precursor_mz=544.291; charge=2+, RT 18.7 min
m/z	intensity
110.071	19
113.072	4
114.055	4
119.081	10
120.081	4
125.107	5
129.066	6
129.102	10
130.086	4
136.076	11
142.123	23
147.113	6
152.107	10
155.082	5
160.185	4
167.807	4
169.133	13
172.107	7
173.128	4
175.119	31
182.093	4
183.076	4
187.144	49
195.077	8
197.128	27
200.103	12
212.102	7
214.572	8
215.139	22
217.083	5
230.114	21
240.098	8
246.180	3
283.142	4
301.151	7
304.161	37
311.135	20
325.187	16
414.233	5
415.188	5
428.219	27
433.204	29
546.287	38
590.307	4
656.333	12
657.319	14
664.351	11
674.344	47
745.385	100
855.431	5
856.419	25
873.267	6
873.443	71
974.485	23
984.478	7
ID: LTQAQLEER (confident)
Formula: C45H78N14O17
Calculated monoisotopic mass: 1086.5669 Da
Explained intensity: 73%
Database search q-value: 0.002
Organism: Homo sapiens
Precursor neutral mass: 1086.567 Da
Peak labels: y1+ +R at 175.119, y2+ +E at 304.161, y3+ +E at 433.204, y4+ +L at 546.287, y5+ +Q at 674.344, y6+ +A at 745.385, y7+ +Q at 873.443, y8+ +T at 974.485, b2+ +LT at 215.139, b4+ +QA at 414.233, y3-H2O+ at 415.188, y5-H2O+ at 656.333, y5-NH3+ at 657.319, y7-H2O+ at 855.431, y7-NH3+ at 856.419, y7-H2O++ at 428.219, b2-H2O+ at 197.128, b3-H2O+ at 325.187, a2+ at 187.144, int QA-CO at 172.107, int QA at 200.103, int TQ-H2O at 212.102, int TQ at 230.114, int TQA-H2O at 283.142, int TQA at 301.151

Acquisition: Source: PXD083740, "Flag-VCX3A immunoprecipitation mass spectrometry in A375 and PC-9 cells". The sample originates from Homo sapiens. The sample: material: nuclear extract; genotype: doxycycline-inducible 3xFlag-VCX3A; extract: anti-Flag immunoprecipitate. The digestion used trypsin. Fragmentation by HCD; spectra measured on Q Exactive HF.